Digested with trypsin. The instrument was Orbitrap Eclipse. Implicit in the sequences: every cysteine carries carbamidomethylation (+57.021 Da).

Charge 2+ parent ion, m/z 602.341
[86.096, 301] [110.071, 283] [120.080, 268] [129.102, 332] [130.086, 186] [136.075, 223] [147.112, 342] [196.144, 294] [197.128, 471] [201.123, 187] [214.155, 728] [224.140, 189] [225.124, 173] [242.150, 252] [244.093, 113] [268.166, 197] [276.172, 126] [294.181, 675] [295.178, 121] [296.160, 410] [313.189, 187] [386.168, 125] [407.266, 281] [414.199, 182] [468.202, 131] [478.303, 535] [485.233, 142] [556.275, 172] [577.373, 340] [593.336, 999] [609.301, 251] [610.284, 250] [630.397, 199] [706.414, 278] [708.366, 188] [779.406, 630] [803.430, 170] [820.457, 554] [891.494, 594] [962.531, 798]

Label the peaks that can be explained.
147.11 = y1, 294.18 = y2, 407.27 = y3, 478.30 = y4, 577.37 = y5, 706.41 = y6, 820.46 = y7, 891.49 = y8, 962.53 = y9, 242.15 = b2, 313.19 = b3, 129.10 = y1-H2O, 130.09 = y1-NH3, 276.17 = y2-H2O, 803.43 = y7-NH3, 224.14 = b2-H2O, 225.12 = b2-NH3, 295.18 = b3-H2O, 296.16 = b3-NH3, 609.30 = b6-H2O, 610.28 = b6-NH3, 708.37 = b7-H2O, 779.41 = b8-H2O, 214.16 = a2, 593.34 = prec-H2O^2, 244.09 = internal NE, 386.17 = internal AANE, 414.20 = internal ANEV, 86.10 = immonium L/I, 120.08 = immonium F

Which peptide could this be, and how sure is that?
QLAANEVAIFK (confidence 99%)

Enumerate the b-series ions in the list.
b2 and b3.

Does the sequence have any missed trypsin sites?
There are none.

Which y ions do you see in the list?
y1, y2, y3, y4, y5, y6, y7, y8 and y9.